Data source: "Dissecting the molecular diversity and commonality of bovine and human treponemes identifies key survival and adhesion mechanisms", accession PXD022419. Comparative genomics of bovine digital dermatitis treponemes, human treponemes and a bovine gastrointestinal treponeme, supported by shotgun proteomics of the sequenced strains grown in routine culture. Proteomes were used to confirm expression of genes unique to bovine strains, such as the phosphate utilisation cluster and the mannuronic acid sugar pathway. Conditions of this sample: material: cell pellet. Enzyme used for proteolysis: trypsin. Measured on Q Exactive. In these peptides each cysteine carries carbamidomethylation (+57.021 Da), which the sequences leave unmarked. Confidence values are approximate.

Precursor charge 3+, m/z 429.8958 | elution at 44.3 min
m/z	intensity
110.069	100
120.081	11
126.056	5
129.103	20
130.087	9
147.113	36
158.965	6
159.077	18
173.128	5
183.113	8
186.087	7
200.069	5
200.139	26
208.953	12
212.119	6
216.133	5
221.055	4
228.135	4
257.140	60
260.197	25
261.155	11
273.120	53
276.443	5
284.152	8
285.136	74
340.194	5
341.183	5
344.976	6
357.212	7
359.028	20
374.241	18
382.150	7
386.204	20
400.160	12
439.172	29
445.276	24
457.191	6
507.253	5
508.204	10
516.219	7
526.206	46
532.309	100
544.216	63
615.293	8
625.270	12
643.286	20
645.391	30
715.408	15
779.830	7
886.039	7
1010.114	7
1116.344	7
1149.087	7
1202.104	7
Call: HFN[Deamidated]GSVLSANIK
Match confidence: confident
PTMs: deamidation on N3
Calculated mass: 1286.6619 Da
Precursor mass error: +2.8 ppm
Intensity explained: 81%
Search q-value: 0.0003
Protein match: 2',3'-cyclic-nucleotide 2'-phosphodiesterase/3'-nucleotidase (HMPREF9195_00555, A0AA87TFS9)
Position in protein: 171-182
Order not fixed by the main ion series: H1-F2, G4-S5
Peak identities: y1 (147.113), y2 (260.197), y3 (374.241), y4 (445.276), y5 (532.309), y6 (645.391), b2 (285.136), b3 (400.160), b5 (544.216), b6 (643.286), y1-18 (129.103), y1-17 (130.087), y3-17 (357.212), b3-18 (382.150), b4-18 (439.172), b5-18 (526.206), b6-18 (625.270), a2 (257.140), a5 (516.219), a6 (615.293), int(SA) (159.077), int(AN) (186.087), int(NI-28) (200.139), int(NI) (228.135), int(SAN) (273.120), int(LSAN) (386.204), H immonium (110.069), F immonium (120.081)